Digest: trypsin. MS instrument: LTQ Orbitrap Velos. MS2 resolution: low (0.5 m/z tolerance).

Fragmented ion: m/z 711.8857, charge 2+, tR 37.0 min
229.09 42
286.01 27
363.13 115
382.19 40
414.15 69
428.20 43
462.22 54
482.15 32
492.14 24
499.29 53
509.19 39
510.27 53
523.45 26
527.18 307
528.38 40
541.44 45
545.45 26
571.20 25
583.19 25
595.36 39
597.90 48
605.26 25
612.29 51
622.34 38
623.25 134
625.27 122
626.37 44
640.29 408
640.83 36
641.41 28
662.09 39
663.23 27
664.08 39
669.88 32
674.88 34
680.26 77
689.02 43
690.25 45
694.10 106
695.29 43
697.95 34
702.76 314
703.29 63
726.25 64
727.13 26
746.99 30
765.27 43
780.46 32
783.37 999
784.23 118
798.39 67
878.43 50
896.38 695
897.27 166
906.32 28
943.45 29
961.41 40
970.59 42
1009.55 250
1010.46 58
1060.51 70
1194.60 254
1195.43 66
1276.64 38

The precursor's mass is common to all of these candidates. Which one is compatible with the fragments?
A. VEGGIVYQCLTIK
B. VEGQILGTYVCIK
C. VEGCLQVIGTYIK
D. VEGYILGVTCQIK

Select B (VEGQILGTYVCIK). Matched fragment ions of the b and y series: 6 for A, 19 for B, 7 for C and 7 for D.

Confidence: confident, 99%
Peaks accounted for: 229.09 b2; 286.01 b3; 363.13 y3; 414.15 b4; 462.22 y4; 499.29 a5; 509.19 b5-H2O; 510.27 b5-NH3; 527.18 b5; 528.38 b5 isotope; 597.90 y11 2+; 612.29 a6; 622.34 b6-H2O; 623.25 b6-NH3; 625.27 y5; 626.37 y5 isotope; 640.29 b6; 680.26 b7-NH3; 702.76 precursor-H2O 2+; 726.25 y6; 727.13 y6 isotope; 765.27 y7-H2O; 780.46 b8-H2O; 783.37 y7; 784.23 y7 isotope; 798.39 b8; 878.43 y8-H2O; 896.38 y8; 897.27 y8 isotope; 943.45 b9-H2O; 961.41 b9; 1009.55 y9; 1010.46 y9 isotope; 1060.51 b10; 1194.60 y11; 1195.43 y11 isotope; 1276.64 b12